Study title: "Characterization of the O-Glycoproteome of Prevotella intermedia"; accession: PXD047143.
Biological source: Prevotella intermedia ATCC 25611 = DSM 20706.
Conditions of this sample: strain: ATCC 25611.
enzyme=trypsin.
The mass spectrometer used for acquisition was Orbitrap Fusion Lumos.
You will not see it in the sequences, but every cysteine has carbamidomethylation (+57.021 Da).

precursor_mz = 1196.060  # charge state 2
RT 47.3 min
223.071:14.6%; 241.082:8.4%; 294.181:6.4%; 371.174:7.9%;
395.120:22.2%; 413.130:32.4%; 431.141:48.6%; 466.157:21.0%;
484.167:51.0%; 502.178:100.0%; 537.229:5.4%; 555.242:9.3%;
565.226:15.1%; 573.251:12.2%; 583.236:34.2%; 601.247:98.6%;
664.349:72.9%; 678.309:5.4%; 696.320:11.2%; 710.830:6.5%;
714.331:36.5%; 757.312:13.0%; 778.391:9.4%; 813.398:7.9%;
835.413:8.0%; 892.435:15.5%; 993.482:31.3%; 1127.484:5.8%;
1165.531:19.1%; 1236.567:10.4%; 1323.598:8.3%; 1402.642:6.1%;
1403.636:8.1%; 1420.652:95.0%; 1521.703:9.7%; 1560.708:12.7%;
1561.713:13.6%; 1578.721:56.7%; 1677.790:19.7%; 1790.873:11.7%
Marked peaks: 294.181 -> y2 +FK, 664.349 -> y5 +PCL, 778.391 -> y6 +N, 835.413 -> y7 +G, 892.435 -> y8 +G, 993.482 -> y9 +T, 1165.531 -> y11 +GD, 1236.567 -> y12 +A, 1323.598 -> y13 +S, 1420.652 -> y14 +P, 710.830 -> y14++, 1521.703 -> y15 +T, 1578.721 -> y16 +G, 1677.790 -> y17 +V, 1790.873 -> y18 +L, 431.141 -> b4, 502.178 -> b5 +A, 601.247 -> b6 +V, 714.331 -> b7 +L, 813.398 -> b8 +V, 1402.642 -> y14-H2O, 1403.636 -> y14-NH3, 1560.708 -> y16-H2O, 241.082 -> b2-H2O, 413.130 -> b4-H2O, 484.167 -> b5-H2O, 583.236 -> b6-H2O, 696.320 -> b7-H2O, 573.251 -> a6, 371.174 -> internal-PCL, 1561.713 -> y16-H2O isotope
Peptide candidates:
1) (ac)-ESGDAVLVGTPSAGDTGGNPCLFK, probability 90%
Mods: acetylation on the N-terminus; Elemental formula: C101H159N27O38S; Matched intensity: 89%; Backbone bonds with an ion: 16 of 23; Measured neutral mass: 2390.105 Da; Residues the ladder does not order: E1-D4, G14-D15, P20-L22, F23-K24